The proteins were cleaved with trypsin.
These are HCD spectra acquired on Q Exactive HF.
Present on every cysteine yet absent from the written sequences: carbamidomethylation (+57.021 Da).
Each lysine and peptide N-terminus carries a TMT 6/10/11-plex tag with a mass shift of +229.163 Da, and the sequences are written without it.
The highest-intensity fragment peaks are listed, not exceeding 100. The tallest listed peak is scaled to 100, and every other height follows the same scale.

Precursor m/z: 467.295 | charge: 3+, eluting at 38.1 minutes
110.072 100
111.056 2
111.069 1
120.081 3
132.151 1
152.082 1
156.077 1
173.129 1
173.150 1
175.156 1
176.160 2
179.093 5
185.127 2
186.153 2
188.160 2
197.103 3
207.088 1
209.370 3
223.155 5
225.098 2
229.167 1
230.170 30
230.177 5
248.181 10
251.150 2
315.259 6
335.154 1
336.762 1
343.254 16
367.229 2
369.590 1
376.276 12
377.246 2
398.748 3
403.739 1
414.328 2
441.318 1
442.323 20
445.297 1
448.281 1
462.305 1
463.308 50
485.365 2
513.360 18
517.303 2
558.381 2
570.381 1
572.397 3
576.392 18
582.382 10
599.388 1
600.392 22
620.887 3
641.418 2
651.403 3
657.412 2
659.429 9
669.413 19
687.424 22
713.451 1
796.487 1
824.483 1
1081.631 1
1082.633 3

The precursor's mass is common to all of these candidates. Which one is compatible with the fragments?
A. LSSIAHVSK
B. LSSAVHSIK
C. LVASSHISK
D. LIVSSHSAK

It's C: LVASSHISK. Matched b and y ion counts: 3 for A, 6 for B, 10 for C and 2 for D.

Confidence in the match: secure
Ions assigned: y1 +K (376.276), y2 +S (463.308), y3 +I (576.392), y4 +H (713.451), b1 +L (343.254), b2 +V (442.323), b3 +A (513.360), b4 +S (600.392), b5 +S (687.424), b6 +H (824.483), y2-H2O (445.297), y2-H2O^2 (223.155), y3-H2O (558.381), b4-H2O (582.382), b5-H2O (669.413), b6-H2O^2 (403.739), a1 (315.259), a2 (414.328), a3 (485.365), a4 (572.397), a5 (659.429), a6 (796.487), internal SH-CO (197.103), internal SH-H2O (207.088), internal SH (225.098), internal HI (251.150), imm H (110.072), tag ion (230.170)